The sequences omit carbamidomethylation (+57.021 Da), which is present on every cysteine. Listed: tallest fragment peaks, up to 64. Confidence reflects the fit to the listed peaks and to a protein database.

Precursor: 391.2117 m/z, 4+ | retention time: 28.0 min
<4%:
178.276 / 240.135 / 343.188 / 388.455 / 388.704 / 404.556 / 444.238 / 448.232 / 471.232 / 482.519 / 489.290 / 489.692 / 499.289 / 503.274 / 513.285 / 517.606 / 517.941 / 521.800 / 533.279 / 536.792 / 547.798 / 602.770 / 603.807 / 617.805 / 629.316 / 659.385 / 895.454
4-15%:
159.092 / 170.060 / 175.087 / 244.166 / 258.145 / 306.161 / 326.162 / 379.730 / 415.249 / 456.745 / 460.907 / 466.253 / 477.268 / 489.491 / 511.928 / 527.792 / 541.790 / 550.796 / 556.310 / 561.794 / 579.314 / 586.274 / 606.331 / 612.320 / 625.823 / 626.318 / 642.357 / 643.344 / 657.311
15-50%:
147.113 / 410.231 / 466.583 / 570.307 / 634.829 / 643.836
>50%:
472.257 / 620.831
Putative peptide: FWRENAVRLNEK
Confidence: confident, 99%
Modified residues: none
Formula: C70H108N22O19
Monoisotopic mass: 1560.8161 Da
Error: +1.0 ppm
Precursor neutral mass: 1560.818 Da
Peak identities:
  147.113 y1
  159.092 imm. W
  258.145 y2-H2O
  306.161 a2
  343.188 internal WR
  379.730 y6(2+)
  410.231 y10(3+)
  415.249 y7(2+)
  471.232 internal RENA
  472.257 y11(3+)
  527.792 y9-H2O(2+)
  536.792 y9(2+)
  586.274 internal WREN
  606.331 y10-NH3(2+)
  642.357 y5-NH3
  643.836 b10(2+)
  659.385 y5

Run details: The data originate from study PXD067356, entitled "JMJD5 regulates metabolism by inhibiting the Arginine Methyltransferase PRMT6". Species listed for the study: Homo sapiens and Mus musculus. Experimental condition: genotype: JMJD5 wild type. Proteins were cut into peptides with trypsin. How were the spectra acquired? On Orbitrap Fusion Lumos, using HCD.